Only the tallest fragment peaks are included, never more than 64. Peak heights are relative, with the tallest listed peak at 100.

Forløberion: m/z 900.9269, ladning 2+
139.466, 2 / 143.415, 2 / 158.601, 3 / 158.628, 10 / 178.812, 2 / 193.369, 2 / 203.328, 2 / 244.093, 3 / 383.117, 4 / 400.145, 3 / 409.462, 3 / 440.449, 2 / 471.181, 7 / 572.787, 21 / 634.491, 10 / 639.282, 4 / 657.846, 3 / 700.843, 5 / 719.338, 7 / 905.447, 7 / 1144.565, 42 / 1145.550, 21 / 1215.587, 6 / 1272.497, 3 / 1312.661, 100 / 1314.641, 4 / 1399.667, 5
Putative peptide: GDAASSPAPAASVGSSQGGAR - good, 90%
Calculated mass: 1799.8398 Da | Bond coverage: 7 of 20 | Order taken from the database: G1-A3, A4-S5, P9-A11, S12-V13, G14-R21
Fragment annotation:
244.093: b3
471.181: b6-H2O
572.787: y13^2
639.282: b8-H2O
719.338: y8
905.447: y10
1144.565: y13
1215.587: y14
1312.661: y15
1399.667: y16

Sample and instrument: Organism: Homo sapiens. Digested with trypsin. Instrument used: Q Exactive Plus. Processing: isotope clusters collapsed and converted to charge 1; other peaks left as measured.